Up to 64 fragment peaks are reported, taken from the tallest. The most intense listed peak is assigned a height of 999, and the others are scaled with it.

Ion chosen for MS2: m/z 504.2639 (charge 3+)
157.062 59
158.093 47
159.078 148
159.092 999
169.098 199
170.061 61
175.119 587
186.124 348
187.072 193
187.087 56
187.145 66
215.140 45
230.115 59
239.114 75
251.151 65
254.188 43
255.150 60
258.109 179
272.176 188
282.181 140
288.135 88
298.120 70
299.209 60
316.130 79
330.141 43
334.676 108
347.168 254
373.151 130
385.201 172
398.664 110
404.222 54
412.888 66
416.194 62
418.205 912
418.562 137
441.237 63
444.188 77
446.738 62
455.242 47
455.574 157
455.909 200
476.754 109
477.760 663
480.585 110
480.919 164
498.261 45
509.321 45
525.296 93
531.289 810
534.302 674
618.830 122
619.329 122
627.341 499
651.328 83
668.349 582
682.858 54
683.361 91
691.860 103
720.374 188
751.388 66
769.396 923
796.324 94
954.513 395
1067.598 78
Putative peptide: AGEWLK[+57.0215]THLAGDR
Conf.: 75%
What each peak is: y1-NH3 at 158.093, internal GE-CO at 159.078, immonium W at 159.092, y1 at 175.119, internal GE at 187.072, a3 at 230.115, internal TH at 239.114, internal HL at 251.151, b3 at 258.109, internal EW-CO at 288.135, internal EW-H2O at 298.120, internal LK[+57.0215] at 299.209, internal EW at 316.130, y3-NH3 at 330.141, y6++ at 334.676, y3 at 347.168, internal GEW at 373.151, y7++ at 385.201, a4 at 416.194, y4 at 418.205, y10+++ at 418.562, b4 at 444.188, y8++ at 477.760, y12+++ at 480.585, y12+++ iso1 at 480.919, prec-H2O+++ at 498.261, y9-H2O++ at 525.296, y5 at 531.289, y9++ at 534.302, y10-NH3++ at 618.830, y10-NH3++ iso1 at 619.329, y10++ at 627.341, y6-NH3 at 651.328, y6 at 668.349, y11-H2O++ at 682.858, y11++ at 691.860, y12++ at 720.374, y7-H2O at 751.388, y7 at 769.396, y8 at 954.513, y9 at 1067.598

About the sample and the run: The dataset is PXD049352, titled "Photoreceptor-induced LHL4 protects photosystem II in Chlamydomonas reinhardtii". Derived from Chlamydomonas reinhardtii. Peptides were generated by digestion with trypsin. Acquired on Orbitrap Exploris 480.